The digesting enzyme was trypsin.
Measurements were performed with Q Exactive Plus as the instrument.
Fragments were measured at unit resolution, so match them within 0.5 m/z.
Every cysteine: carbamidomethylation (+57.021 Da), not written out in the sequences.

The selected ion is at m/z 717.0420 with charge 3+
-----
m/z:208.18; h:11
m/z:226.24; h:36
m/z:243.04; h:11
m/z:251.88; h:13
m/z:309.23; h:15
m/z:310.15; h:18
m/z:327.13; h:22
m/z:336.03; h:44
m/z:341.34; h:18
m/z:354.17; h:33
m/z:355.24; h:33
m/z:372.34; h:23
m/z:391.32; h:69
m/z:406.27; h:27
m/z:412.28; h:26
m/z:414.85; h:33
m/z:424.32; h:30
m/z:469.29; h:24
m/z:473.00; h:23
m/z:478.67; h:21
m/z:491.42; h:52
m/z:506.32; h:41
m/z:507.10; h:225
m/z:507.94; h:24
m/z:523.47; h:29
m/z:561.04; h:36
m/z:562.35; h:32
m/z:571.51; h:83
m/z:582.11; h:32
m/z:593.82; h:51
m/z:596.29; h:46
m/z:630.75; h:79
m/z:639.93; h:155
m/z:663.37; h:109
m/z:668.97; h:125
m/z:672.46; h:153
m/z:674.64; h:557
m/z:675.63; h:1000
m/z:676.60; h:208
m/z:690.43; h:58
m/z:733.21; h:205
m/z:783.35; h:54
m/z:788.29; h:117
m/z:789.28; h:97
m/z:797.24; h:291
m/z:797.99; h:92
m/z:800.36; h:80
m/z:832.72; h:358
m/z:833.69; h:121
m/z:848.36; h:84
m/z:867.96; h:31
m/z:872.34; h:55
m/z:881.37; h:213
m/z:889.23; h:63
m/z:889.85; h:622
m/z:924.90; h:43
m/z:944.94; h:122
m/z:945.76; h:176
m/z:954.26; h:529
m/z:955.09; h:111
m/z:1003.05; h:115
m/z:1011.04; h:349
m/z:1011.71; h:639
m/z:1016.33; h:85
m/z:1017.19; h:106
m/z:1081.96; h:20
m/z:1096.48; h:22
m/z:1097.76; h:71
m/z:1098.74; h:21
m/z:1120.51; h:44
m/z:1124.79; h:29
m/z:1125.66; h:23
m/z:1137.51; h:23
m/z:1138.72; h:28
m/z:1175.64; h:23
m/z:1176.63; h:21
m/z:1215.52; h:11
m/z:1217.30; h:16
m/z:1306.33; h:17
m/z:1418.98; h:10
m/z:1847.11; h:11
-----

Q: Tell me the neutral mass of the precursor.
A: The neutral mass is 2148.104 Da, from (m/z − 1.00728) × 3.

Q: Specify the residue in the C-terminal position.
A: Arginine, i.e. R.

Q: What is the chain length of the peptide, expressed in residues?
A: Number of residues: 19.

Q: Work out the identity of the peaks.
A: 672.46 [y6] | 414.85 [y7 2+ +R] | 507.10 [y9 2+ +AI] | 571.51 [y10 2+ +E] | 639.93 [y11 2+ +H] | 675.63 [y12 2+ +A] | 733.21 [y13 2+ +D] | 797.24 [y14 2+ +Q] | 832.72 [y15 2+ +A] | 889.85 [y16 2+ +N] | 954.26 [y17 2+ +E] | 1011.04 [y18 2+ +N] | 674.64 [y18 3+] | 372.34 [b3 +KNE] | 800.36 [b7] | 1137.51 [b10 +AHE] | 562.35 [y10-H2O 2+] | 944.94 [y17-H2O 2+] | 226.24 [b2-NH3] | 354.17 [b3-H2O] | 469.29 [b4-NH3] | 783.35 [b7-NH3] | 1120.51 [b10-NH3] | 788.29 [b14 2+ or y14-H2O 2+]

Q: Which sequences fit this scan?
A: {"KNENAQDAHEAIRPTSVLR": "almost certain, 99%"}

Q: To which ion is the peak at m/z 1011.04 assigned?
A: m/z 1011.04 represents y18 2+, namely the last 18 residues (NENAQDAHEAIRPTSVLR), charge 2+.

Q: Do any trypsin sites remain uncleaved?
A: missed=1; after K1.